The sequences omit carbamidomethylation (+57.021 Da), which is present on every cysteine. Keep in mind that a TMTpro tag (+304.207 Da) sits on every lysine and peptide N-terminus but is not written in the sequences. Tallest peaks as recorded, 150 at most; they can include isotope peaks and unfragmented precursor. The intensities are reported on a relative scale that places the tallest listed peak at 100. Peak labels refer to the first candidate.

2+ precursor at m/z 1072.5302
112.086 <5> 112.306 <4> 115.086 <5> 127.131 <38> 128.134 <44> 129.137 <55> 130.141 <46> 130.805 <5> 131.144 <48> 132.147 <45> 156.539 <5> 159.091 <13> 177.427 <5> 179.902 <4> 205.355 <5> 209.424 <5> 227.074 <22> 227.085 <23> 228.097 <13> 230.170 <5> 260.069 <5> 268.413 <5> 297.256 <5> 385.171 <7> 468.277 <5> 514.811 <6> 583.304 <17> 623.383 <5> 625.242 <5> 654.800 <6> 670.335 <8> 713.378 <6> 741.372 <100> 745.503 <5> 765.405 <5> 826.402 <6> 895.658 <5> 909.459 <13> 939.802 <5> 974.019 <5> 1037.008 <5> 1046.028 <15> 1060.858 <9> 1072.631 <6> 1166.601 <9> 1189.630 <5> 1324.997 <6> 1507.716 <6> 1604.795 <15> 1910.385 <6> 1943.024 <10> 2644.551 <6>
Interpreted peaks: b1 468.277 | b2 583.304 | b3 670.335 | b4 741.372 | b6 909.459 | a4 713.378 | internal PATD 385.171 | imm. W 159.091 | reporter ion 127.131 | reporter ion 128.134 | reporter ion 129.137 | reporter ion 130.141 | reporter ion 131.144 | reporter ion 132.147
Call: YDSAPATDGSGTALGWTVA (prob. 70%); alternatively something else (prob. 30%)
Neutral mass: 2143.046 Da

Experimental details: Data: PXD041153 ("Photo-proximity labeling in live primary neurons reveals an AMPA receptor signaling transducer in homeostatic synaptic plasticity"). The sample analysed here came from Rattus norvegicus. Sample conditions: material: primary neurons. The peptides result from digestion with trypsin. What were the spectra measured on? Orbitrap Exploris 480. Where isotope peaks gave a fragment's charge, it was converted to its singly charged m/z.